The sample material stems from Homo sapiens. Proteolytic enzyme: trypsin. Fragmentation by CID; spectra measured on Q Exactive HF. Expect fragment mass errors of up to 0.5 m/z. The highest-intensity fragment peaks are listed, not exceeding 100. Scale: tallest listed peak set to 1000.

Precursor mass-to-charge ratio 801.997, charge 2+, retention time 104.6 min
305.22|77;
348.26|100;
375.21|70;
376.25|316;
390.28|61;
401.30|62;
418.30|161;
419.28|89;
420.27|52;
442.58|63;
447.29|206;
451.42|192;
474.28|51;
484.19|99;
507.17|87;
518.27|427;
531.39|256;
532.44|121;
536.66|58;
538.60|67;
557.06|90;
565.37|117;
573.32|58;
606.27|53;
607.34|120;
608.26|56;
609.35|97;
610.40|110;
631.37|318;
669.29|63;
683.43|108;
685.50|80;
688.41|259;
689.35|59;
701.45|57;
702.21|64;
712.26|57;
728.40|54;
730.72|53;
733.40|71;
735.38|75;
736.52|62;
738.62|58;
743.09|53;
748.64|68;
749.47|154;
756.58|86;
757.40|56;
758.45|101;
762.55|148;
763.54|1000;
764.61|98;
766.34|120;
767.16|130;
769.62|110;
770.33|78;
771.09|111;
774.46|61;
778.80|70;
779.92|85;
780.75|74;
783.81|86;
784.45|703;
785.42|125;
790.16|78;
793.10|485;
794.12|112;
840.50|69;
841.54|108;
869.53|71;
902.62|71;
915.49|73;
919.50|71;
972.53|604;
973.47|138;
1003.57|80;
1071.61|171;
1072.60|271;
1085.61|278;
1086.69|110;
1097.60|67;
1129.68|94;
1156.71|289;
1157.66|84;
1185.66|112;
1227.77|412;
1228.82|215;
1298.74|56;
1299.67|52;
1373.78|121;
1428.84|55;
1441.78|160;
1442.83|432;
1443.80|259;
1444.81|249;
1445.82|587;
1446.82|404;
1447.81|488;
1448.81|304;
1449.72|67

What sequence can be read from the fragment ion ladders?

From precursor m/z 801.997 and charge 2+, the neutral mass comes to 1601.979 Da.

y series, read from the C-terminus, beginning at water plus a proton (19.018):
y ion 375.21: +356.19 = a gap of unknown composition
y ion 474.28: +99.07 = V
y ion 573.32: +99.04 = V
y ion 701.45: +128.13 = Q
y ion 915.49: +214.04 = a gap that fits D + V, or L/I + T (order open)
y ion 972.53: +57.04 = G
y ion 1085.61: +113.08 = L/I
y ion 1156.71: +71.10 = A
y ion 1227.77: +71.06 = A
From the last y ion up to MH+: 375.22 = A with the terminal +304.21

b ions read from the N-terminal end; the starting point is a proton (1.007):
b1 376.25: +375.24 = A with the terminal +304.21
b2 447.29: +71.04 = A
b3 518.27: +70.98 = A
b4 631.37: +113.10 = L/I
b5 688.41: +57.04 = G
b7 902.62: +214.21 = a gap that fits D + V, or L/I + T (order open)
b9 1129.68: +227.06 = a gap that fits A + R, or L/I + N, or Q + V (order open)
b ion 1428.84: +299.16 = a gap that fits L/I + W (order open)
Between the last b ion and the whole peptide (MH+ - H2O): 156.14 = R

Across the two ladders, b 1428.84 to the complement of y 375.21: 200.06 = a gap that fits A + E, or L/I + S, or T + V (order open)

Combined: [+304.2071]-AAALG<gap 214.21>QVV<gap 200.06>R. These steps give only the mass of each gap. Any L could be I.

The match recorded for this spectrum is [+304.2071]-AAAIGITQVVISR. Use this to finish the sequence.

Gap 214.21 -> IT (214.132)
Gap 200.06 -> IS (200.116)
Whole peptide: calculated 1601.979 Da, measured 1601.979.

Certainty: 99%
What each peak is: 375.21: y3, 474.28: y4, 573.32: y5, 701.45: y6, 915.49: y8, 972.53: y9, 1085.61: y10, 1156.71: y11, 1227.77: y12, 376.25: b1, 447.29: b2, 518.27: b3, 631.37: b4, 688.41: b5, 902.62: b7, 1129.68: b9, 1428.84: b12, 683.43: y6-H2O, 348.26: a1, 793.10: prec-H2O++, 689.35: b5 isotope, 973.47: y9 isotope, 1086.69: y10 isotope, 1157.66: y11 isotope